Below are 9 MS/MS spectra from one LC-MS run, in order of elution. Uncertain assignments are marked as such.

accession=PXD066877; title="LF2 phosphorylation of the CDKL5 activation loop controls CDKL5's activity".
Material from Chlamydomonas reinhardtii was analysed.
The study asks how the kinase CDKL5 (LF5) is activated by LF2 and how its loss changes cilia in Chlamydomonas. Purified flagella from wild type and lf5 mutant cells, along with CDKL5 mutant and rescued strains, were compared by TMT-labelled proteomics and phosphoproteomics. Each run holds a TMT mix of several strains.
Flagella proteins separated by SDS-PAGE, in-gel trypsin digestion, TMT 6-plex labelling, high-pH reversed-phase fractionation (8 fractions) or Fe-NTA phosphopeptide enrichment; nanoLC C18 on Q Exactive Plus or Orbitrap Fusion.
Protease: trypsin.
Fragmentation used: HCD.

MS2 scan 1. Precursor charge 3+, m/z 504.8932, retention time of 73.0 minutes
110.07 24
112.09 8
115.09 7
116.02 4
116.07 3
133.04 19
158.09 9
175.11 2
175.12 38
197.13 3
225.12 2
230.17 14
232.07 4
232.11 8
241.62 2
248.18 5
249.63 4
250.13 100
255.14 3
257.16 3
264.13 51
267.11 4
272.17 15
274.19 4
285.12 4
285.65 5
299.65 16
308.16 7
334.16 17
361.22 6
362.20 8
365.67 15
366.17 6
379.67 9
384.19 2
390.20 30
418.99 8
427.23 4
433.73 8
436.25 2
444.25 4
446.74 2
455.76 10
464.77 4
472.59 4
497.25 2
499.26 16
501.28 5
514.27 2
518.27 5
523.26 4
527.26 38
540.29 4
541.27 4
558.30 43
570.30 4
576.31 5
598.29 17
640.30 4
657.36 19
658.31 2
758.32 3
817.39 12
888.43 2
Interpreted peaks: 175.12 = y1 +R, 274.19 = y2 +V, 361.22 = y3 +S, 390.20 = b1 +[TMT6plex]-C[Carbamidomethyl], 527.26 = b2 +H, 264.13 = b2^2, 598.29 = b3 +A, 299.65 = b3^2, 758.32 = b4 +C[Carbamidomethyl], 379.67 = b4^2, 158.09 = y1-NH3, 257.16 = y2-NH3, 444.25 = y4-H3PO4, 501.28 = y5-H3PO4, 558.30 = y6-H3PO4, 657.36 = y7-H3PO4, 817.39 = y8-H3PO4, 888.43 = y9-H3PO4, 362.20 = a1, 499.26 = a2, 570.30 = a3, 232.07 = internal-AC[Carbamidomethyl], 110.07 = imm H, 112.09 = imm R-NH3, 133.04 = imm C(cam), 230.17 = tag ion
Top hit: [TMT6plex]-C[Carbamidomethyl]HAC[Carbamidomethyl]VGGT[Phospho]SVR
Assignment confidence: highly likely

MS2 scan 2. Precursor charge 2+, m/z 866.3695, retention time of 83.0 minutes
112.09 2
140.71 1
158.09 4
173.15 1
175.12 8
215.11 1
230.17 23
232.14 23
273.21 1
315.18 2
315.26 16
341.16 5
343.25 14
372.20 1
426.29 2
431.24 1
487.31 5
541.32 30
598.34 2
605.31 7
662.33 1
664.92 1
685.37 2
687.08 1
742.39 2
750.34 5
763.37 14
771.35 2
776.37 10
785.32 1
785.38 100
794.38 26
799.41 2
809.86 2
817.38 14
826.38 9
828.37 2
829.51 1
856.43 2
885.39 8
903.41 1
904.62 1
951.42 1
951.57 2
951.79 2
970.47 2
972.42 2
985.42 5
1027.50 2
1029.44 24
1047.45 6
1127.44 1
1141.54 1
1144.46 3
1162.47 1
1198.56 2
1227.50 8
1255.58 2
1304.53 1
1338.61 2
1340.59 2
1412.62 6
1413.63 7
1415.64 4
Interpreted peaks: 175.12 = y1 +R, 232.14 = y2 +G, 343.25 = b1 +[TMT6plex]-L, 605.31 = b3 +M[Oxidation]D, 662.33 = b4 +G, 158.09 = y1-NH3, 215.11 = y2-NH3, 315.18 = y3-H3PO4, 372.20 = y4-H3PO4, 771.35 = y11-H3PO4, 828.37 = y12-H3PO4, 885.39 = y13-H3PO4, 972.42 = y14-H3PO4, 1029.44 = y15-H3PO4, 1144.46 = y16-H3PO4, 426.29 = b2-CH4SO, 541.32 = b3-CH4SO, 598.34 = b4-CH4SO, 685.37 = b5-CH4SO, 742.39 = b6-CH4SO, 799.41 = b7-CH4SO, 856.43 = b8-CH4SO, 970.47 = b10-CH4SO, 1027.50 = b11-CH4SO, 1141.54 = b13-CH4SO, 1198.56 = b14-CH4SO, 1255.58 = b15-CH4SO, 315.26 = a1, 817.38 = precursor-H3PO4^2, 112.09 = imm R-NH3, 230.17 = tag ion
Top hit: [TMT6plex]-LM[Oxidation]DGSGGGGGGGGGGT[Phospho]GR
Assignment confidence: highly likely
Also possible: [TMT6plex]-LM[Oxidation]DGS[Phospho]GGGGGGGGGGTGR (less likely)
Positional isomers that this scan does not fully resolve.

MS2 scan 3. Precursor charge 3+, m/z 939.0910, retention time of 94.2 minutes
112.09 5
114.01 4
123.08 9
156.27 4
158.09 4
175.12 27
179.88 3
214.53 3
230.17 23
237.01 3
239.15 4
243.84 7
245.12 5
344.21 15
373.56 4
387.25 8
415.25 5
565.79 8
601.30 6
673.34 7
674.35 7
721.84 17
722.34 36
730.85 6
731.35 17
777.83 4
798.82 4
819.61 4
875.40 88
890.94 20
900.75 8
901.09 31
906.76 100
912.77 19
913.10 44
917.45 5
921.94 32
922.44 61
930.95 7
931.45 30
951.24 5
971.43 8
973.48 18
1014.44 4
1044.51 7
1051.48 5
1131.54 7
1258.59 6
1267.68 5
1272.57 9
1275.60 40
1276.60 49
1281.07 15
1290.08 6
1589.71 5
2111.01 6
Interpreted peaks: 175.12 = y1 +R, 674.35 = y8, 973.48 = y13, 1044.51 = y14 +A, 1131.54 = y15 +S, 1275.60 = y17 +GS, 344.21 = b2 +[TMT6plex]-GG, 415.25 = b3 +A, 673.34 = b7, 875.40 = b9 +SD, 565.79 = b11^2 +VR, 158.09 = y1-NH3, 245.12 = y2-NH3, 921.94 = y22-H3PO4^2, 721.84 = b14-H3PO4^2, 387.25 = a3, 112.09 = imm R-NH3, 230.17 = tag ion, 922.44 = y22-H3PO4^2+i, 1276.60 = y17+i
Top hit: [TMT6plex]-GGAGGGSSDVRS[Phospho]QDGSSAGGGGAGGAGGLSR
Assignment confidence: highly likely

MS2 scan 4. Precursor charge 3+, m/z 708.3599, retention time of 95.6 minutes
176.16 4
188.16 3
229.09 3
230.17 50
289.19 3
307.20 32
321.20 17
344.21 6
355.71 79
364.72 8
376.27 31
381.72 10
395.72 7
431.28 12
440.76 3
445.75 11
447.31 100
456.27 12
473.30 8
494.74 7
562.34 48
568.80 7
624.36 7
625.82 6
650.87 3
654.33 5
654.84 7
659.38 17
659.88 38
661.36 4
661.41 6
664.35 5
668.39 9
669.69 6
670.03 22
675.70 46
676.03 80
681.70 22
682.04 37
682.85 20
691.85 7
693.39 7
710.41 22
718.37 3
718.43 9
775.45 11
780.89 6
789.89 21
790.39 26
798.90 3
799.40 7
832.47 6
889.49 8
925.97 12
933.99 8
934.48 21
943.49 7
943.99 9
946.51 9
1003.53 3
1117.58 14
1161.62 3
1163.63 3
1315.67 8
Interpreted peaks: 376.27 = y1 +K[TMT6plex], 447.31 = y2 +A, 562.34 = y3 +D, 661.41 = y4 +V, 718.43 = y5 +G, 775.45 = y6 +G, 832.47 = y7 +G, 889.49 = y8 +G, 946.51 = y9 +G, 1003.53 = y10 +G, 1117.58 = y12 +GG, 1315.67 = y14 +PT, 473.30 = b2 +[TMT6plex]-SR, 321.20 = b4^2 +PA, 456.27 = b2-NH3, 624.36 = b4-NH3, 710.41 = b5-H3PO4, 355.71 = b5-H3PO4^2, 494.74 = b7-H2O^2, 568.80 = b11-H3PO4^2, 625.82 = b13-H3PO4^2, 654.33 = b14-H3PO4^2, 682.85 = b15-H3PO4^2, 789.89 = b17-H3PO4^2, 675.70 = precursor-H3PO4^3, 229.09 = internal-GGGG, 230.17 = tag ion, 654.84 = b14-H3PO4^2+i, 676.03 = precursor-H3PO4^3+i, 790.39 = b17-H3PO4^2+i
Top hit: [TMT6plex]-SRPAS[Phospho]PTGGGGGGGGVDAK[TMT6plex]
Assignment confidence: almost certain

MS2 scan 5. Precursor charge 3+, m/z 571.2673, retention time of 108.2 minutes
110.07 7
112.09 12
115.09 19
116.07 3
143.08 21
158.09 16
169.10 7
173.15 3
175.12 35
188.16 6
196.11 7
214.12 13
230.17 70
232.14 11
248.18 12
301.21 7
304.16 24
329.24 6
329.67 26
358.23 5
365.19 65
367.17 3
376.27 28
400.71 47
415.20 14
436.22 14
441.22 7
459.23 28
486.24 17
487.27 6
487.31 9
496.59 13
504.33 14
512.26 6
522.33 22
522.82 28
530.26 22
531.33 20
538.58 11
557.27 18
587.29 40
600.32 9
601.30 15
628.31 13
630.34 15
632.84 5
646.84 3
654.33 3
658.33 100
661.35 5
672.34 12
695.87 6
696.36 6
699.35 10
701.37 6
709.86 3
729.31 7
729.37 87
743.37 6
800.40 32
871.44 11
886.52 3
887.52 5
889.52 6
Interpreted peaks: 175.12 = y1 +R, 232.14 = y2 +G, 587.29 = b5, 658.33 = b6 +A, 729.37 = b7 +A, 800.40 = b8 +A, 871.44 = b9 +A, 158.09 = y1-NH3, 459.23 = y5-H3PO4, 530.26 = y6-H3PO4, 601.30 = y7-H3PO4, 672.34 = y8-H3PO4, 743.37 = y9-H3PO4, 630.34 = a6, 701.37 = a7, 214.12 = internal-AAA, 112.09 = imm R-NH3, 230.17 = tag ion
Top hit: [TMT6plex]-GEGGGAAAAAAAAGTS[Phospho]GR
Assignment confidence: about even
Also possible: [TMT6plex]-GEGGGAAAAAAAAGT[Phospho]SGR (less likely)
Positional isomers that this scan does not fully resolve.

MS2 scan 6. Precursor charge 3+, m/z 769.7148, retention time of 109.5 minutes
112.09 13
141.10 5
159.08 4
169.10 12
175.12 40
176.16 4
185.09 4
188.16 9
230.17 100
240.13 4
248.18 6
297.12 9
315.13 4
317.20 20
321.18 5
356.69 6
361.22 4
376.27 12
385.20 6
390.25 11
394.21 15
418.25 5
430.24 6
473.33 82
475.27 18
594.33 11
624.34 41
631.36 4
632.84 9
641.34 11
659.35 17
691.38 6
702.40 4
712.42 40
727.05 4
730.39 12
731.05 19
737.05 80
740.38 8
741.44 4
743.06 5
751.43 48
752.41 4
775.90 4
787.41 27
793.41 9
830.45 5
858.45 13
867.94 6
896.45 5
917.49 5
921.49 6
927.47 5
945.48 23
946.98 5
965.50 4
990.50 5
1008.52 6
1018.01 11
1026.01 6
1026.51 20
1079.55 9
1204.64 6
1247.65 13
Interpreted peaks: 175.12 = y1 +R, 361.22 = y3 +VS, 317.20 = b1 +[TMT6plex]-S, 418.25 = b2 +T, 475.27 = b3 +G, 659.35 = b5 +PS, 730.39 = b6 +A, 787.41 = b7 +G, 858.45 = b8 +A, 945.48 = b9 +S, 793.41 = b16^2, 430.24 = y4-H3PO4, 624.34 = y6-H3PO4, 632.84 = y13-H3PO4^2, 740.38 = y16-H3PO4^2, 775.90 = y17-H3PO4^2, 867.94 = y19-H3PO4^2, 896.45 = y20-H3PO4^2, 946.98 = y21-H3PO4^2, 641.34 = b5-H2O, 927.47 = b9-H2O, 390.25 = a2, 631.36 = a5, 702.40 = a6, 830.45 = a8, 917.49 = a9, 737.05 = precursor-H3PO4^3, 141.10 = internal-PA-CO, 159.08 = internal-TG, 169.10 = internal-PA, 185.09 = internal-PS, 240.13 = internal-PAA, 112.09 = imm R-NH3, 230.17 = tag ion
Top hit: [TMT6plex]-STGPSAGASPAASSARPPS[Phospho]VSR
Assignment confidence: highly likely
Also possible: [TMT6plex]-STGPSAGASPAASSARPPSVS[Phospho]R (less likely)
Positional isomers that this scan does not fully resolve.

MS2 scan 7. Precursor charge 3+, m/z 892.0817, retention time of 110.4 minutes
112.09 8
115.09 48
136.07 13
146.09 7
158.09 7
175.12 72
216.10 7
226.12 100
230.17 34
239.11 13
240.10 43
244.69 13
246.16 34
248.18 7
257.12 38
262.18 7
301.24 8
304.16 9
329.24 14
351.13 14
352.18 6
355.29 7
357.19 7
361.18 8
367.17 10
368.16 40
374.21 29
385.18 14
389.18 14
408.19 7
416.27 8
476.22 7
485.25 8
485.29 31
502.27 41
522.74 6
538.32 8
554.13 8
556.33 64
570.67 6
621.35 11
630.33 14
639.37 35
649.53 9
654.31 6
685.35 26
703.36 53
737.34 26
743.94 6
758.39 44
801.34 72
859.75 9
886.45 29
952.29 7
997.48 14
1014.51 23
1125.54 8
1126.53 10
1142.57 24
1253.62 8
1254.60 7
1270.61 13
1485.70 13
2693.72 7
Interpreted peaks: 175.12 = y1 +R, 246.16 = y2 +A, 374.21 = y3 +Q, 502.27 = y4 +Q, 630.33 = y5 +Q, 758.39 = y6 +Q, 886.45 = y7 +Q, 1014.51 = y8 +Q, 1142.57 = y9 +Q, 1270.61 = y10 +Q, 1485.70 = y12 +SQ, 329.24 = b1 +[TMT6plex]-V, 416.27 = b2 +S, 654.31 = b4 +S[Phospho]A, 801.34 = b5 +M[Oxidation], 158.09 = y1-NH3, 357.19 = y3-NH3, 485.25 = y4-NH3, 997.48 = y8-NH3, 1125.54 = y9-NH3, 485.29 = b3-H3PO4, 556.33 = b4-H3PO4, 703.36 = b5-H3PO4, 737.34 = b5-CH4SO, 301.24 = a1, 216.10 = internal-SQ, 226.12 = internal-PQ, 257.12 = internal-QQ, 385.18 = internal-QQQ, 389.18 = internal-PQY, 476.22 = internal-PQYS, 112.09 = imm R-NH3, 136.07 = imm Y, 230.17 = tag ion
Top hit: [TMT6plex]-VSS[Phospho]AM[Oxidation]PQYSQQQQQQQQQAR
Assignment confidence: highly likely

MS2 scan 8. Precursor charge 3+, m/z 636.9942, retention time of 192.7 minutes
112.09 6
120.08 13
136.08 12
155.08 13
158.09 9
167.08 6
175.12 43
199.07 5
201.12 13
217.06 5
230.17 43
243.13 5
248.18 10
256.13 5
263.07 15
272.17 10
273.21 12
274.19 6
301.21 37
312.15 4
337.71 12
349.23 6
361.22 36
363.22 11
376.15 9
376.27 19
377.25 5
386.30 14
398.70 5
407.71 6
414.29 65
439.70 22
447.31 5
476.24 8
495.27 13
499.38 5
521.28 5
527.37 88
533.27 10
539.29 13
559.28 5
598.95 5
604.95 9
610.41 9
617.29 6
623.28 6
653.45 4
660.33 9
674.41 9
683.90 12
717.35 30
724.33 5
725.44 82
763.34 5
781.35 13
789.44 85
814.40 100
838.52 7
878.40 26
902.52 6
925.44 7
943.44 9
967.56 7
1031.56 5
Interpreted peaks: 175.12 = y1 +R, 274.19 = y2 +V, 361.22 = y3 +S, 476.24 = y4 +D, 623.28 = y5 +M[Oxidation], 724.33 = y6 +T, 781.35 = y7 +G, 878.40 = y8 +P, 439.70 = y8^2, 301.21 = b1 +[TMT6plex]-A, 414.29 = b2 +I, 527.37 = b3 +L, 674.41 = b4 +M[Oxidation], 789.44 = b5 +D, 902.52 = b6 +L, 1031.56 = b7 +E, 158.09 = y1-NH3, 559.28 = y5-CH4SO, 660.33 = y6-CH4SO, 717.35 = y7-CH4SO, 763.34 = y7-H2O, 814.40 = y8-CH4SO, 407.71 = y8-CH4SO^2, 943.44 = y9-CH4SO, 610.41 = b4-CH4SO, 725.44 = b5-CH4SO, 838.52 = b6-CH4SO, 967.56 = b7-CH4SO, 273.21 = a1, 386.30 = a2, 499.38 = a3, 155.08 = internal-PG, 243.13 = internal-LE, 256.13 = internal-PGT, 263.07 = internal-M[Oxidation]D, 376.15 = internal-LM[Oxidation]D, 112.09 = imm R-NH3, 230.17 = tag ion
Top hit: [TMT6plex]-AILM[Oxidation]DLEPGTM[Oxidation]DSVR
Assignment confidence: almost certain

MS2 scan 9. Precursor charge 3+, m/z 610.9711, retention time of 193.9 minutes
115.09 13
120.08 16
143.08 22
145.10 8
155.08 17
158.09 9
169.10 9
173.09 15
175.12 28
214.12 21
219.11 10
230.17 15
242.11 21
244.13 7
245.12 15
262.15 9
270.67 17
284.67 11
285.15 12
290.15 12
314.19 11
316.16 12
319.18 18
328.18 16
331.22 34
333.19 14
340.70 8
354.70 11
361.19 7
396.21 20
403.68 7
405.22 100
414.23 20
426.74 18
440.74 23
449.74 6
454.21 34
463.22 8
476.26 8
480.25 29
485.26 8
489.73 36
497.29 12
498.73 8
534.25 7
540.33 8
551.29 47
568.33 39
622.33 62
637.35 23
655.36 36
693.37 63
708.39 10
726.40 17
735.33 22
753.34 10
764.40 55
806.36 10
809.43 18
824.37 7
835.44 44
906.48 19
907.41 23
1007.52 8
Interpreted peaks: 175.12 = y1 +R, 262.15 = y2 +S, 333.19 = y3 +A, 480.25 = y4 +F, 551.29 = y5 +A, 622.33 = y6 +A, 693.37 = y7 +A, 764.40 = y8 +A, 835.44 = y9 +A, 906.48 = y10 +A, 1007.52 = y11 +T, 331.22 = b1 +[TMT6plex]-T, 753.34 = b5, 824.37 = b6 +A, 158.09 = y1-NH3, 245.12 = y2-NH3, 316.16 = y3-NH3, 497.29 = b3-H3PO4, 568.33 = b4-H3PO4, 655.36 = b5-H3PO4, 735.33 = b5-H2O, 726.40 = b6-H3PO4, 806.36 = b6-H2O, 907.41 = b7-H2O, 115.09 = internal-AA-CO, 143.08 = internal-AA, 145.10 = internal-AT-CO, 155.08 = internal-AT-H2O, 173.09 = internal-AT, 214.12 = internal-AAA, 219.11 = internal-AF, 244.13 = internal-ATA, 285.15 = internal-AAAA, 290.15 = internal-AAF, 361.19 = internal-AAAF, 120.08 = imm F, 230.17 = tag ion
Top hit: [TMT6plex]-TPS[Phospho]ASATAAAAAAFASR
Assignment confidence: highly likely